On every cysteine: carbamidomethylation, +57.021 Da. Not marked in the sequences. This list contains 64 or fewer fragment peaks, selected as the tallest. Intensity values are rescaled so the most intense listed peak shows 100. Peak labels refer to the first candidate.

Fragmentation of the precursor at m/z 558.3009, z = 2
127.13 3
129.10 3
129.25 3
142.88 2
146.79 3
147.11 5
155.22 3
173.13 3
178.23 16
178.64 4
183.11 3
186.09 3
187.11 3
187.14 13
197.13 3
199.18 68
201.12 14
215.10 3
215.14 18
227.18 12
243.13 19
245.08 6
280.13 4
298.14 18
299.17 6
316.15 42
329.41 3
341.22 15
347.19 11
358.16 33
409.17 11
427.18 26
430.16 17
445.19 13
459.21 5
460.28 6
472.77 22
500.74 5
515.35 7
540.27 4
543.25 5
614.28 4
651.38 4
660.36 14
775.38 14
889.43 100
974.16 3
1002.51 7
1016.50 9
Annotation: y1 +K at 147.11, y3 +AE at 347.19, y4 +I at 460.28, y6 +AE at 660.36, y7 +N(deam) at 775.38, y8 +N at 889.43, y9 +L at 1002.51, b2 +IL at 227.18, b3 +N at 341.22, y1-18 at 129.10, a2 at 199.18, internal EI-28 at 215.14, internal EI at 243.13, internal NN(deam)AE at 430.16
Call: ILNN(deam)AEIAEK (possible, 50%); LINN(deam)AEIAEK (possible, 50%)
The I/L forms fit the peaks equally well.
Precursor neutral mass: 1114.587 Da

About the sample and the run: Species in the dataset: Spodoptera frugiperda and Trichoplusia ni. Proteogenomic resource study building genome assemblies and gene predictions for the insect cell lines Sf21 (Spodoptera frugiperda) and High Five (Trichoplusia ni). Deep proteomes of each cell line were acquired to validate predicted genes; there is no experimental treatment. Experimental condition: strain: High Five; material: cells; extract: tryptic peptides, high pH reversed-phase prefractionated; method: MaxQuant Andromeda peak list, HCD FTMS. enzyme=trypsin. Fragment m/z values are singly charged equivalents where a charge could be assigned, and as recorded otherwise.